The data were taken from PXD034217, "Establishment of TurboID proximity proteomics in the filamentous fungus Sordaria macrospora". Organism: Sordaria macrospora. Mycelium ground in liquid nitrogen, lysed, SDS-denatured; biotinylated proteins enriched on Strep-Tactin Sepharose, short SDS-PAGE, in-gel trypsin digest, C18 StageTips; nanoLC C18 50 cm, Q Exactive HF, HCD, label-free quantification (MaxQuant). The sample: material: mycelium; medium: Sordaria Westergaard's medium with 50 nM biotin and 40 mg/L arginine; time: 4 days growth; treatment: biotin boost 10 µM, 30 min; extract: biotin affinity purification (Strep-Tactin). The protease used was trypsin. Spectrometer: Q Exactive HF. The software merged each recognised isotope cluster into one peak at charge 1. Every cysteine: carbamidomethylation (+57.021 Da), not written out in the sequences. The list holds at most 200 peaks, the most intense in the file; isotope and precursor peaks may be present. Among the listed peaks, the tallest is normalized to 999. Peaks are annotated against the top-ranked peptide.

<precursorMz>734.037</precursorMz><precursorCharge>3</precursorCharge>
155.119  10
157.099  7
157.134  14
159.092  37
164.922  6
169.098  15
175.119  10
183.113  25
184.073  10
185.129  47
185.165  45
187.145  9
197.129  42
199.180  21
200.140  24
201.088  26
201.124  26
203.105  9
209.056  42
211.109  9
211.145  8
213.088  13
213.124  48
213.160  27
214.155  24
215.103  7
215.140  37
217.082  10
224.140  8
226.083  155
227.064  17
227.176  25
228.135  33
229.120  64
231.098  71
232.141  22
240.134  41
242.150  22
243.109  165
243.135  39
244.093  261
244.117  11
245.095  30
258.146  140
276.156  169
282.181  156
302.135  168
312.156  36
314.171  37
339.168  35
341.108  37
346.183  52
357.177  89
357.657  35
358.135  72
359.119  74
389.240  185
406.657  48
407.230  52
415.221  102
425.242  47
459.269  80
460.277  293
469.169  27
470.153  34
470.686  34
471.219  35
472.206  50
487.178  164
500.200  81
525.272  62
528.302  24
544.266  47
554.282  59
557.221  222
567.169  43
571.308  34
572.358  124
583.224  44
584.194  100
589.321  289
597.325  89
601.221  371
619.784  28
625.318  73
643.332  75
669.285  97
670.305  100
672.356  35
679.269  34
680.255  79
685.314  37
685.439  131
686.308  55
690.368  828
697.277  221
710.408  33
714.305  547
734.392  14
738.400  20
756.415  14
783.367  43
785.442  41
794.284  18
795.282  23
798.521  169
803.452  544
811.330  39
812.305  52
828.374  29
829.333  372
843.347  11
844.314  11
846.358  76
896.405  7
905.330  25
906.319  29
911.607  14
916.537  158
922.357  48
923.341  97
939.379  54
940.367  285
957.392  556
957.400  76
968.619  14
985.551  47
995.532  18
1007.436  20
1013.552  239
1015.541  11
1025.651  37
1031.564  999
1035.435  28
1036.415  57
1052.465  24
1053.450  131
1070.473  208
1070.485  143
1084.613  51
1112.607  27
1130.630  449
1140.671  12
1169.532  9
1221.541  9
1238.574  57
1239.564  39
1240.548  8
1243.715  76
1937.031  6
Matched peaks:
int(AL-CO)	157.134
int(AL)	185.129
int(LV-CO)	185.165
int(LT-CO)	187.145
int(LT-H2O)	197.129
int(IL-CO)	199.180
int(NI-CO)	200.140
int(EA)	201.088
int(ID-CO)	201.124
int(TE-CO)	203.105
int(TE-H2O)	213.088
int(LV)	213.160
int(QL-CO)	214.155
int(VS[Formyl])	215.103
int(LT)	215.140
b2-NH3	226.083
int(IL)	227.176
int(NI)	228.135
int(ID)	229.120
int(TE)	231.098
int(QL)	242.150
b2	243.109
int(LE)	243.135
int(QD)	244.093
int(QD) isotope	245.095
y2-H2O	258.146
y2	276.156
int(TEA)	302.135
int(EAL)	314.171
int(ENI-H2O)	339.168
b3-NH3	341.108
int(ENI)	357.177
b3	358.135
int(DEN)	359.119
y3	389.240
int(LTEA)	415.221
y4	460.277
b4-H2O	469.169
b4-NH3	470.153
int(NIDQ)	471.219
int(DENI)	472.206
b4	487.178
y5-H2O	571.308
b5-NH3	584.194
y5	589.321
b5	601.221
y6-H2O	672.356
a6	686.308
y6	690.368
b6-NH3	697.277
b6	714.305
y7-H2O	785.442
y7	803.452
b7-H2O	811.330
b7-NH3	812.305
b7	829.333
y8	916.537
b8-H2O	939.379
b8-NH3	940.367
b8	957.392
y9-H2O	1013.552
y9	1031.564
b9-H2O	1052.465
b9-NH3	1053.450
b9	1070.473
y10	1130.630
y11	1243.715
Proposed peptide: NQDENIDQLVS[Formyl]ILTEALEK
Assignment confidence: probable
PTMs: formylation on S11 | Chemical formula: C93H154N24O37 | Monoisotopic mass: 2199.0907 Da | Precursor neutral mass: 2199.089 Da